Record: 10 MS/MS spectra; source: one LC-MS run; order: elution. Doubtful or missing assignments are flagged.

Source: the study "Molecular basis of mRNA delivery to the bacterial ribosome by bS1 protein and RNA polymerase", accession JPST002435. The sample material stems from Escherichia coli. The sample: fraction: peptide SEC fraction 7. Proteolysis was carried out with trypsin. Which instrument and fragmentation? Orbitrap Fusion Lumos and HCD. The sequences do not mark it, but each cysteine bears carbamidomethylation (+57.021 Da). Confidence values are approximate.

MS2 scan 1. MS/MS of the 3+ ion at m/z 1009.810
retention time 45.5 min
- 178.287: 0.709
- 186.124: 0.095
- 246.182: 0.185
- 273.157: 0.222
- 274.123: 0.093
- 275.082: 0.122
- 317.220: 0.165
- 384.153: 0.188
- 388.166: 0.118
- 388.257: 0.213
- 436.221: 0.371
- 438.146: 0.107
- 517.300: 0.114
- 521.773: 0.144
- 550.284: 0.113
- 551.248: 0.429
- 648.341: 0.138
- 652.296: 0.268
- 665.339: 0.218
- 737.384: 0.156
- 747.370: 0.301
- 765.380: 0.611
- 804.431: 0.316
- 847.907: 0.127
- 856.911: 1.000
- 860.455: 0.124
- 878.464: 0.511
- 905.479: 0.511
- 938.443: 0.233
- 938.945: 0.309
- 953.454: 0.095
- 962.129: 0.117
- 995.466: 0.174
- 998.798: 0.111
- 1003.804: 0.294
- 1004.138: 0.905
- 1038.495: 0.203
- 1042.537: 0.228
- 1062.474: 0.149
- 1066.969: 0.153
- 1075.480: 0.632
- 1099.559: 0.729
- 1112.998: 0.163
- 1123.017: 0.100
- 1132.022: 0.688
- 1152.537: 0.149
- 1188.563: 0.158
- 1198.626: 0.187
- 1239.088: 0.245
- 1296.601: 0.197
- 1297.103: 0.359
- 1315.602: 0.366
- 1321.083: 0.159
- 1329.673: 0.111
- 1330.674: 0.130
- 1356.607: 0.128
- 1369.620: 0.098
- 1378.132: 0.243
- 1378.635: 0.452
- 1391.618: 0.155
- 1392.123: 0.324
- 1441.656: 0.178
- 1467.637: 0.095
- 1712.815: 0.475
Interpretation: SGKYDTIICNYPNGDMVGHTGVMEAAVK
Conf.: 99%
Alternatives: none
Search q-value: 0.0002
Interpreted peaks: 186.124: int GK | 246.182: y2 | 273.157: b3 | 274.123: int IC | 275.082: int CN | 317.220: y3 | 384.153: int PNGD | 388.166: int ICN | 388.257: y4 | 436.221: b4 | 438.146: int CNY | 517.300: y5 | 521.773: y10++ | 550.284: y11++ | 551.248: b5 | 648.341: y6 | 652.296: b6 | 665.339: y13++ | 737.384: a7 | 747.370: b7-H2O | 765.380: b7 | 804.431: y8 | 847.907: y17-H2O++ | 856.911: y17++ | 860.455: b8-H2O | 878.464: b8 | 905.479: y9 | 938.443: y18++ | 938.945: y18++ isotope | 995.466: y19++ | 1003.804: precursor-H2O+++ | 1004.138: precursor-NH3+++ | 1038.495: b9 | 1042.537: y10 | 1066.969: y20-NH3++ | 1075.480: y20++ | 1099.559: y11 | 1123.017: y21-H2O++ | 1132.022: y21++ | 1152.537: b10 | 1188.563: y22++ | 1198.626: y12 | 1239.088: y23++ | 1296.601: y24++ | 1297.103: y24++ isotope | 1315.602: b11 | 1329.673: y13 | 1330.674: y13 isotope | 1369.620: y25-NH3++ | 1378.132: y25++ | 1378.635: y25++ isotope | 1391.618: b26++ | 1392.123: b26++ isotope | 1712.815: y17

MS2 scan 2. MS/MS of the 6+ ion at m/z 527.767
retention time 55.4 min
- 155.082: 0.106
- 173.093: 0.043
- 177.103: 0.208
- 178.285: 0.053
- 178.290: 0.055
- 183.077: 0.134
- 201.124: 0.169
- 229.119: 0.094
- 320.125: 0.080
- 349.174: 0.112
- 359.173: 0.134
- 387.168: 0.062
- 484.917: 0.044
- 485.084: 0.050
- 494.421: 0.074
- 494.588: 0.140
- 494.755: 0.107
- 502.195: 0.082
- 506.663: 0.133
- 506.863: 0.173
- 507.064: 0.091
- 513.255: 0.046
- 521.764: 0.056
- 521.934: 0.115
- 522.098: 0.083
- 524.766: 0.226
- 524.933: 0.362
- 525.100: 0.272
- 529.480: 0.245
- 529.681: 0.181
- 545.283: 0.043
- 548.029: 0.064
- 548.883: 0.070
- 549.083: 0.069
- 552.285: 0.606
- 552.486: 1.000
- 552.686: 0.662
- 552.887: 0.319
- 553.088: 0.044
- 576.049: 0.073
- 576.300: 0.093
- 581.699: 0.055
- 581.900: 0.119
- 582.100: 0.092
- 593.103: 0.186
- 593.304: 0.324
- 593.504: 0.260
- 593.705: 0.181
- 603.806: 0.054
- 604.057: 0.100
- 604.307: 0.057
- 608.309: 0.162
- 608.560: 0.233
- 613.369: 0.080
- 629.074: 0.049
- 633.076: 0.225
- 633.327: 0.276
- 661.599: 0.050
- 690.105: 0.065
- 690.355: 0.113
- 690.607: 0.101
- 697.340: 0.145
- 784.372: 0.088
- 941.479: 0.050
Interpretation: EAGFDLVELHSAHGYLLHQFLSPSSNHR
Conf.: 60%
Alternatives: none
Interpreted peaks: 173.093: a2 | 183.077: b2-H2O | 349.174: y6++ | 387.168: b4-H2O | 484.917: y25^6 | 485.084: y25^6 isotope | 494.421: y26^6 | 494.588: y26^6 isotope | 494.755: y26^6 2nd isotope | 502.195: b5-H2O | 513.255: y4 | 524.766: precursor-H2O^6 | 524.933: precursor-NH3^6 | 525.100: precursor-NH3^6 isotope | 697.340: y6 | 784.372: y7

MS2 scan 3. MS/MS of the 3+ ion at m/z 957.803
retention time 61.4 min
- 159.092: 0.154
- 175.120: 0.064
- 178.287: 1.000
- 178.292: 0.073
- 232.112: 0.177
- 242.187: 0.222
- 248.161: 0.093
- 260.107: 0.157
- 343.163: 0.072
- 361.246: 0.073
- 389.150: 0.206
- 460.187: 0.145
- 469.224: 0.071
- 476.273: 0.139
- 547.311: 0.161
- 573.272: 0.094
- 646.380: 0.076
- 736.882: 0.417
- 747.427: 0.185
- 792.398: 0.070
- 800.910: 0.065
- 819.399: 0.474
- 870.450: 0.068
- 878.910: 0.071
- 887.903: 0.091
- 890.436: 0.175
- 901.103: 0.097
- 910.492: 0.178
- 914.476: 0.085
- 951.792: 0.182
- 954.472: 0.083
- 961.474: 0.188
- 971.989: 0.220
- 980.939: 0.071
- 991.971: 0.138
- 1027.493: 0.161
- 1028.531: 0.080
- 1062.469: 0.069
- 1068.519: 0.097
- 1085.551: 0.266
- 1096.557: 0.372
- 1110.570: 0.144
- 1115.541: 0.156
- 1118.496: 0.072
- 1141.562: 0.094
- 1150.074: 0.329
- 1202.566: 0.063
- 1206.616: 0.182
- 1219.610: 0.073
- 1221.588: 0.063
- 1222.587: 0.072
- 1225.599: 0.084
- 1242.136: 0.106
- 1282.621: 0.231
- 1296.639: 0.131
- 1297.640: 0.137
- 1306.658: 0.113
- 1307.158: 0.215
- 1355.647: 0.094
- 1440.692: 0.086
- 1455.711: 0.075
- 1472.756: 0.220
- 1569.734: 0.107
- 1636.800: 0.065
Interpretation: CVEAIENIDNIQPGVAHSIGDSLTYR
Conf.: 90%
Alternatives: none
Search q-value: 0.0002
Interpreted peaks: 175.120: y1 | 232.112: a2 | 260.107: b2 | 343.163: int NID | 389.150: b3 | 460.187: b4 | 573.272: b5 | 736.882: y14++ | 792.398: y15-NH3++ | 800.910: y15++ | 914.476: y17++ | 971.989: y18++ | 1028.531: y19++ | 1085.551: y20++ | 1141.562: y21-NH3++ | 1150.074: y21++ | 1206.616: y22++ | 1219.610: y11 | 1242.136: y23++ | 1297.640: y24-H2O++ | 1306.658: y24++ | 1307.158: y24++ isotope | 1472.756: y14

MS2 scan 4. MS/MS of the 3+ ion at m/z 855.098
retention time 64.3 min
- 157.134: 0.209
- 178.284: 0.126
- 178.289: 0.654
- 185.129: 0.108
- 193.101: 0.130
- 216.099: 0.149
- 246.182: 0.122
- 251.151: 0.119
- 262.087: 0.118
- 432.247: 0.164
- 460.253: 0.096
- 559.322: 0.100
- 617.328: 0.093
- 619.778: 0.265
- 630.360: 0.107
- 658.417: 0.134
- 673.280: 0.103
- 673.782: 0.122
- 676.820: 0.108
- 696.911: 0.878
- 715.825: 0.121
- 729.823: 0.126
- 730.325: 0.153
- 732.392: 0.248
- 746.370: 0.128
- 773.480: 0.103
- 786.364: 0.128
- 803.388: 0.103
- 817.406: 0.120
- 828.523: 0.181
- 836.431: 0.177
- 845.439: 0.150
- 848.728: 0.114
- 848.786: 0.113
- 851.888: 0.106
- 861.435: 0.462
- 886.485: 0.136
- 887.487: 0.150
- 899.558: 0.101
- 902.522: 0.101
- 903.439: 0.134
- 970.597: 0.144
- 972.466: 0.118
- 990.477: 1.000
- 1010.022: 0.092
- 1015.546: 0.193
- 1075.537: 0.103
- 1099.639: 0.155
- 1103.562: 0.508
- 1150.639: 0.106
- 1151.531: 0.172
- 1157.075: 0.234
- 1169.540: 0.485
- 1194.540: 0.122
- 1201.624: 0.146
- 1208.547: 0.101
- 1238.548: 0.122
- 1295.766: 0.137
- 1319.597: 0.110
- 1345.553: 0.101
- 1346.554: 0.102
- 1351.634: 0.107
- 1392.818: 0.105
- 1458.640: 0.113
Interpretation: IHYMPHIQVENWGLVEALEER
Conf.: 90%
Alternatives: none
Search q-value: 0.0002
Interpreted peaks: 251.151: b2 | 617.328: y5 | 746.370: y6 | 803.388: b13++ | 817.406: y20+++ | 836.431: y14++ | 845.439: y7 | 1010.022: y17++ | 1015.546: y9 | 1075.537: y18++ | 1157.075: y19++ | 1201.624: y10

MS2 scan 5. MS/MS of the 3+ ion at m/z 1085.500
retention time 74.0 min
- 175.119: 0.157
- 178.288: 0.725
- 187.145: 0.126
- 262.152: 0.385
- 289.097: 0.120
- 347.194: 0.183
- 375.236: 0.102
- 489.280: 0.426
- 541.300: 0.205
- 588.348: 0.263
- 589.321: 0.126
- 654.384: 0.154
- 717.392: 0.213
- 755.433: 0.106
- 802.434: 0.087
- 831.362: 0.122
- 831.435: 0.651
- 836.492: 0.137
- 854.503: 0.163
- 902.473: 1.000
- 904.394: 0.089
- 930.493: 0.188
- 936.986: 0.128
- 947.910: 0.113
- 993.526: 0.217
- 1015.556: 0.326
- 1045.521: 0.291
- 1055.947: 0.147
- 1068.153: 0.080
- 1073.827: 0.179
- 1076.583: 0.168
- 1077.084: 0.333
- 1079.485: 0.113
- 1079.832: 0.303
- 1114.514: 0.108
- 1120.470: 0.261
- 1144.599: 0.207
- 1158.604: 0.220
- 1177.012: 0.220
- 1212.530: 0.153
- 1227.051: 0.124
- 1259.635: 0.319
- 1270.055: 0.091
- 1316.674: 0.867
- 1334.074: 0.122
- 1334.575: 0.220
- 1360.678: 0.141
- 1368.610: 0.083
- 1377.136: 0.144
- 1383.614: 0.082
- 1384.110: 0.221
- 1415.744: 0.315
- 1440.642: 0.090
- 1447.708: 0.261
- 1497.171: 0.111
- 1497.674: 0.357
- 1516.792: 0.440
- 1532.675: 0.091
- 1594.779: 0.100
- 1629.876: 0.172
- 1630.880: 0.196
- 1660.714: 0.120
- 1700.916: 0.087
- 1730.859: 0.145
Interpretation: TLCQWIDAHQDYEFSTDELANEVNISR
Conf.: 99%
Alternatives: none
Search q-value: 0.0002
Interpreted peaks: 175.119: y1 | 187.145: a2 | 262.152: y2 | 289.097: int CQ | 375.236: y3 | 489.280: y4 | 588.348: y5 | 717.392: y6 | 831.435: y7 | 902.473: y8 | 904.394: b14++ | 947.910: b15++ | 1015.556: y9 | 1055.947: b17++ | 1079.485: precursor-H2O+++ | 1079.832: precursor-NH3+++ | 1120.470: b18++ | 1144.599: y10 | 1177.012: b19++ | 1212.530: b20++ | 1227.051: y21++ | 1259.635: y11 | 1334.074: b22++ | 1334.575: b22++ isotope | 1360.678: y12 | 1368.610: b11 | 1383.614: b23++ | 1384.110: b23++ isotope | 1440.642: b24++ | 1447.708: y13 | 1497.171: b25++ | 1497.674: b25++ isotope | 1594.779: y14 | 1660.714: b13

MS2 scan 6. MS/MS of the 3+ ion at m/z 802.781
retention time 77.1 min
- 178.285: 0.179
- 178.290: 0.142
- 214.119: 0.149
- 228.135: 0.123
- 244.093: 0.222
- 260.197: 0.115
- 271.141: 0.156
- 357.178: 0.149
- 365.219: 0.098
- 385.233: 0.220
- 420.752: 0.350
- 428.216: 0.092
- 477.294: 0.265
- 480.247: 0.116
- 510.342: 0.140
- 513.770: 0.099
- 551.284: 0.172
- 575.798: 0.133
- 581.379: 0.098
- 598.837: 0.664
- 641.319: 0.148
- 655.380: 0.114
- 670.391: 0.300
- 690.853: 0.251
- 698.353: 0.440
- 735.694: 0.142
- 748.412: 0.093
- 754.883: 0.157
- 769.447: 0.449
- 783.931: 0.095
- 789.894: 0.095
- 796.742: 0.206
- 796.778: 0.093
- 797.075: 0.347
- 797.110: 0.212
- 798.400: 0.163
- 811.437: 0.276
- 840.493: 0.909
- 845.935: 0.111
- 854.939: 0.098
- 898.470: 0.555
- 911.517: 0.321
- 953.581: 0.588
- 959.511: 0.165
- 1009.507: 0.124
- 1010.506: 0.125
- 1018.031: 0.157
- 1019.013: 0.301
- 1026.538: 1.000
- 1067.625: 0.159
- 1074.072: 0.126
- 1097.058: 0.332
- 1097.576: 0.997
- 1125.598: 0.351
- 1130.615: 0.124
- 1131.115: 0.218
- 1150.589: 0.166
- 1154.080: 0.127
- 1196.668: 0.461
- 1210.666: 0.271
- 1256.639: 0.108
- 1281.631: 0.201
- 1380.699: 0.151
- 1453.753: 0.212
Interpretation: RAEITVVAINELADAAGMAHLLK
Conf.: 99%
Alternatives: none
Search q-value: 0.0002
Interpreted peaks: 228.135: int IN | 244.093: int NE | 260.197: y2 | 357.178: int INE | 385.233: b7++ | 420.752: b8++ | 428.216: int AINE | 477.294: b9++ | 510.342: y4 | 513.770: y10++ | 581.379: y5 | 598.837: b11++ | 655.380: b12++ | 670.391: b6 | 748.412: b14++ | 783.931: b15++ | 796.778: precursor-H2O+++ | 797.110: precursor-NH3+++ | 840.493: b8 | 911.517: y9 | 953.581: b9 | 1026.538: y10 | 1067.625: b10 | 1074.072: b21++ | 1097.576: y11 | 1130.615: b22++ | 1131.115: b22++ isotope | 1196.668: b11 | 1210.666: y12 | 1453.753: y14

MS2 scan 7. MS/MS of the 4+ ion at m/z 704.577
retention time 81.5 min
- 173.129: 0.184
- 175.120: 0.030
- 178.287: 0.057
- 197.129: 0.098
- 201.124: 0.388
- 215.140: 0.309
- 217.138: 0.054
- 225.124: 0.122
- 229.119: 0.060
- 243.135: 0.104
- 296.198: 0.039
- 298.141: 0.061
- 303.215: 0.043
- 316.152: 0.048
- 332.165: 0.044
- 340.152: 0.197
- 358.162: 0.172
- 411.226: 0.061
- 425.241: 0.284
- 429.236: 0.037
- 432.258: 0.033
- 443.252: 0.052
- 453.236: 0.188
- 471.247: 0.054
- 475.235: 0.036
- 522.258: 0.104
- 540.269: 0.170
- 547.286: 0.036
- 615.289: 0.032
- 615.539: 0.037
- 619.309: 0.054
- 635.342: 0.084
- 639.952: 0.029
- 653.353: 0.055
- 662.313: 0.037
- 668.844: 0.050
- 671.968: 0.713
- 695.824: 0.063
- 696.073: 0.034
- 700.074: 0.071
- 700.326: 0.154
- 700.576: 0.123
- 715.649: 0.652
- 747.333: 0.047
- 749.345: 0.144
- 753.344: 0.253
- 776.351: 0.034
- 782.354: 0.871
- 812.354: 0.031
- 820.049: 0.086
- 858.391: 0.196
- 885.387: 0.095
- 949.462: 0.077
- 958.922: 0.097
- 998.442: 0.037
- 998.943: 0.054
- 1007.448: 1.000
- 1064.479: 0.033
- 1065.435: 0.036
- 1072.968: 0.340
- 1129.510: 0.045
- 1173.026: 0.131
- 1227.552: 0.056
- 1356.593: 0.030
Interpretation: ELDISIMPFFEHEYDSLSDDEKR
Conf.: 99%
Alternatives: none
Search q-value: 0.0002
Interpreted peaks: 173.129: int IS-CO | 175.120: y1 | 201.124: int IS | 215.140: a2 | 225.124: b2-H2O | 229.119: int LD | 243.135: b2 | 298.141: int DIS-H2O | 303.215: y2 | 316.152: int DIS | 332.165: int SIM | 340.152: b3-H2O | 358.162: b3 | 429.236: int LDIS | 432.258: y3 | 443.252: a4 | 453.236: b4-H2O | 471.247: b4 | 475.235: y8++ | 540.269: b5-H2O | 547.286: y4 | 615.289: y20++++ | 615.539: y20++++ isotope | 653.353: b6-H2O | 662.313: y5 | 671.968: y16+++ | 700.074: precursor-H2O++++ | 700.326: precursor-NH3++++ | 700.576: precursor-NH3++++ isotope | 715.649: y17+++ | 747.333: y12++ | 749.345: y6 | 753.344: y18+++ | 782.354: y19+++ | 820.049: y20+++ | 858.391: y21+++ | 885.387: y14++ | 949.462: y8 | 958.922: y15++ | 998.442: y16-H2O++ | 998.943: y16-NH3++ | 1007.448: y16++ | 1072.968: y17++ | 1129.510: y18++ | 1173.026: y19++ | 1227.552: y10 | 1356.593: y11

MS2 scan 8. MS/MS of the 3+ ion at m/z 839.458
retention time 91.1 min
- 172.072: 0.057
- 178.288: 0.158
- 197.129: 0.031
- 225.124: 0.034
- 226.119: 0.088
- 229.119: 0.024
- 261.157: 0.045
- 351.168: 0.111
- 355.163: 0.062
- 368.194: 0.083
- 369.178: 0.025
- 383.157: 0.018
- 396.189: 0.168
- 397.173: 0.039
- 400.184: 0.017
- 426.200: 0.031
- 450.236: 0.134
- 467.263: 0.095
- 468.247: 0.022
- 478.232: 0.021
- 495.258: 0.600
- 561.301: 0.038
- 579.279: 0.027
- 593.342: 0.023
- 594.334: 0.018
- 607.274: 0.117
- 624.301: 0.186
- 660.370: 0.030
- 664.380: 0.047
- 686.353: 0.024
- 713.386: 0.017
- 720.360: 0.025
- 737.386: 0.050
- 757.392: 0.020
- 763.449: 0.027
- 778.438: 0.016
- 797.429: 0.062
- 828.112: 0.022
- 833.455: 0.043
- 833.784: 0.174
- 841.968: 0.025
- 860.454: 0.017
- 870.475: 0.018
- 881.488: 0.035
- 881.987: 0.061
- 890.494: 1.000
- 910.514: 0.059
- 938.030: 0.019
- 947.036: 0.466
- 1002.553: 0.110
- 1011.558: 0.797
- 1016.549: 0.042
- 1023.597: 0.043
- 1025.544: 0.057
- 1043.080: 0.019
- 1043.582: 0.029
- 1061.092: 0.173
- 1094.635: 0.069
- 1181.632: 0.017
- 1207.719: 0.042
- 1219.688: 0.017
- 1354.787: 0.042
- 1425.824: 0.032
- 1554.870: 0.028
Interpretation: [Gln->pyro-Glu]-QIGNVELPQEAFLAILHVGKDNK
Conf.: 99%
Alternatives: none
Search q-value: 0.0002
Interpreted peaks: 172.072: int GN | 197.129: a2 | 225.124: b2 | 226.119: int PQ | 229.119: int VE | 261.157: y2 | 355.163: int PQE | 368.194: a4 | 396.189: b4 | 400.184: int GNVE | 426.200: int PQEA | 467.263: a5 | 468.247: int ELPQ | 478.232: b5-NH3 | 495.258: b5 | 561.301: y5 | 607.274: b6-NH3 | 624.301: b6 | 660.370: y6 | 686.353: int PQEAFL | 720.360: b7-NH3 | 737.386: b7 | 797.429: y7 | 833.455: precursor-H2O+++ | 833.784: precursor-NH3+++ | 841.968: y15++ | 881.488: y16-H2O++ | 881.987: y16-NH3++ | 890.494: y16++ | 910.514: y8 | 938.030: y17-H2O++ | 947.036: y17++ | 1002.553: y18-H2O++ | 1011.558: y18++ | 1023.597: y9 | 1061.092: y19++ | 1094.635: y10 | 1207.719: y11 | 1354.787: y12 | 1425.824: y13 | 1554.870: y14
Further peaks fit a co-eluting peptide: DKQDLIFGCEQGVDFVAASFIR (3+, m/z 839.08): 593.342: y5 | 664.380: y6 | 713.386: b6 | 763.449: y7 | 860.454: b7 | 1025.544: y9 | 1181.632: y11

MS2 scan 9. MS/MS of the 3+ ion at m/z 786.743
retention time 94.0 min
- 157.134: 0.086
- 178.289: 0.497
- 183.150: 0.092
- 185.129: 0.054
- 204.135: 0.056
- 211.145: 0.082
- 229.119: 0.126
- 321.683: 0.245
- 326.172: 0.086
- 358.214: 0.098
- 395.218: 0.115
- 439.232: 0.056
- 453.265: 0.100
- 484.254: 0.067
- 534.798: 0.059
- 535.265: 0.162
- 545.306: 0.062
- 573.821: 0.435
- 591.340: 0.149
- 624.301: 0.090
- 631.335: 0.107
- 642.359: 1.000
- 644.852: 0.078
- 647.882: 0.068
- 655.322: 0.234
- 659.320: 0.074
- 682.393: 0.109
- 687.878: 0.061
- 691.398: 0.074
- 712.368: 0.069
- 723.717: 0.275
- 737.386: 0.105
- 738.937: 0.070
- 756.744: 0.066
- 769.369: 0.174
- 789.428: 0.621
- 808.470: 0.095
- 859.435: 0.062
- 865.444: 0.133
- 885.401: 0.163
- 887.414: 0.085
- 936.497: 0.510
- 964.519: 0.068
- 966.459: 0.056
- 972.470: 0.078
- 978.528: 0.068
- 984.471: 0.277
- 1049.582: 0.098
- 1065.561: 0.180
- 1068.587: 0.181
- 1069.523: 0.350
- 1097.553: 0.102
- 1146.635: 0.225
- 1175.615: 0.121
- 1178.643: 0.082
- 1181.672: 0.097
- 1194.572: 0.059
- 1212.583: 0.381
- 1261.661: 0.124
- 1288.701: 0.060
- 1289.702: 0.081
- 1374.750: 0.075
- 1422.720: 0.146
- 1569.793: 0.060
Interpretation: LAFSTDSYVIDPLFFPGGNIGK
Conf.: 99%
Alternatives: none
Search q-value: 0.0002
Interpreted peaks: 157.134: a2 | 183.150: int PL-CO | 185.129: b2 | 204.135: y2 | 211.145: int PL | 229.119: int ID | 321.683: y7++ | 326.172: int IDP | 358.214: int PLF | 395.218: y8++ | 439.232: int PGGNI | 545.306: y6 | 573.821: y11++ | 631.335: y12++ | 642.359: y7 | 687.878: y13++ | 789.428: y8 | 885.401: b8 | 936.497: y9 | 966.459: b9-H2O | 984.471: b9 | 1049.582: y10 | 1097.553: b10 | 1146.635: y11 | 1194.572: b11-H2O | 1212.583: b11 | 1261.661: y12 | 1374.750: y13 | 1422.720: b13 | 1569.793: b14

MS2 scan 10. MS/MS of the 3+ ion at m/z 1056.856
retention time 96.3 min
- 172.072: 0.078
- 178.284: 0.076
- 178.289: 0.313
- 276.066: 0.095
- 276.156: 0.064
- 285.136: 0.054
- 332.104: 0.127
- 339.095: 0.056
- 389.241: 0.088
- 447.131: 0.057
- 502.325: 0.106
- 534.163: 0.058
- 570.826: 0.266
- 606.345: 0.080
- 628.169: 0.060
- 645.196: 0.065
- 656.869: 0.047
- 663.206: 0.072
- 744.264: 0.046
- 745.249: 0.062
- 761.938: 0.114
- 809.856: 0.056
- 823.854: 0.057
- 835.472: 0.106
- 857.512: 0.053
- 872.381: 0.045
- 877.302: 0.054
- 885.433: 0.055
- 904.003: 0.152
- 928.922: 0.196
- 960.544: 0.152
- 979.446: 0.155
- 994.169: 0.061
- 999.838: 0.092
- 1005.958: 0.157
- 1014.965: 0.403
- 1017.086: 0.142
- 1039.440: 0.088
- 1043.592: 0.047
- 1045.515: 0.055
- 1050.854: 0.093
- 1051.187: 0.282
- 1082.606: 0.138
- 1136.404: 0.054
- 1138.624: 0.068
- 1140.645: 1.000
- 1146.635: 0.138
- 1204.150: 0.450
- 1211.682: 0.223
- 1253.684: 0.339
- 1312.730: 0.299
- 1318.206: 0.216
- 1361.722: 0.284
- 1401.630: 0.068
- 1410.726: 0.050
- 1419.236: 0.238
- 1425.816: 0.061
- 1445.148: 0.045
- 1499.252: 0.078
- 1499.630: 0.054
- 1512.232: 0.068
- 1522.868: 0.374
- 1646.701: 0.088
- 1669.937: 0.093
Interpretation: GNCDSEVDQMLLHFPITAPWQQVLLEK
Conf.: 99%
Alternatives: none
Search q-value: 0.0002
Interpreted peaks: 172.072: b2 | 276.066: int CD | 276.156: y2 | 285.136: int HF | 332.104: b3 | 389.241: y3 | 447.131: b4 | 502.325: y4 | 534.163: b5 | 570.826: y9++ | 606.345: y10++ | 645.196: b6-H2O | 656.869: y11++ | 663.206: b6 | 744.264: b7-H2O | 745.249: b7-NH3 | 761.938: y13++ | 823.854: b14++ | 835.472: y14++ | 857.512: y7 | 872.381: b15++ | 877.302: b8 | 904.003: y15++ | 928.922: b16++ | 960.544: y16++ | 979.446: b17++ | 999.838: y25+++ | 1005.958: b18-H2O++ | 1014.965: b18++ | 1017.086: y17++ | 1043.592: y8 | 1050.854: precursor-H2O+++ | 1051.187: precursor-NH3+++ | 1082.606: y18++ | 1136.404: b10 | 1140.645: y9 | 1146.635: y19++ | 1204.150: y20++ | 1211.682: y10 | 1253.684: y21++ | 1312.730: y11 | 1318.206: y22++ | 1361.722: y23++ | 1410.726: y24-NH3++ | 1419.236: y24++ | 1425.816: y12 | 1499.252: y25++ | 1499.630: b13 | 1522.868: y13 | 1646.701: b14 | 1669.937: y14